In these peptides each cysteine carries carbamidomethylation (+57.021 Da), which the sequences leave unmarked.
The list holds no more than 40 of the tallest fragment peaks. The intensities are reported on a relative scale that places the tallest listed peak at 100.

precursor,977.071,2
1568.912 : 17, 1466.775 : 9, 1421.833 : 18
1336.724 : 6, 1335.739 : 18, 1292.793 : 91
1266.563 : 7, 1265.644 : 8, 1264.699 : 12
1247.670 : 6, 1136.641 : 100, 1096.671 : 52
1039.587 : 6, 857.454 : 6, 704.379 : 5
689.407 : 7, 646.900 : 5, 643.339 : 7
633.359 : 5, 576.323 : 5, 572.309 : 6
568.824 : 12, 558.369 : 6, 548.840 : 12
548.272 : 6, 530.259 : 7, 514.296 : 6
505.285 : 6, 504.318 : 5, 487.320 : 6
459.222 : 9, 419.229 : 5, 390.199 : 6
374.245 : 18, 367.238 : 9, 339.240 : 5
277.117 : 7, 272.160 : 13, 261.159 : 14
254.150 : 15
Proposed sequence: LASIFEPVPQTLVNVVVK
How sure: 0.90
Mods: none
Molecular formula: C92H153N21O25
Calculated mass: 1952.1346 Da
Explained intensity: 48%
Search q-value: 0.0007
Protein: Phosphoglucosamine mutase (glmM, Q1D498)
Protein positions: 373-390
Protein's organism: Myxococcus xanthus
Measured neutral mass: 1952.127 Da
Peptide ends: one end was not made by the enzyme
Order not fixed by the main ion series: L1-S3, P7-V8, P9-K18
Fragment matches:
mz,ion
254.150,b3-H2O
261.159,int IF
272.160,b3
277.117,int FE
367.238,b4-H2O
390.199,int IFE
419.229,int ASIF
548.840,y10++
643.339,b6-H2O
646.900,y12++
1096.671,y10
1292.793,y12
1421.833,y13
1568.912,y14

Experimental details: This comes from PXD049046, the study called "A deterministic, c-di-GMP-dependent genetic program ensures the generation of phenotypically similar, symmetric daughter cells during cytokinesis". The sample analysed here came from Myxococcus xanthus. The sample: material: cells; treatment: biotin 100 µM and cephalexin 35 µg/ml; time: 4 h; medium: 1% CTT liquid medium; extract: streptavidin enrichment of biotinylated proteins, on-bead tryptic digest. Cleavage enzyme: trypsin. How were the spectra acquired? On Orbitrap Exploris 480, using HCD.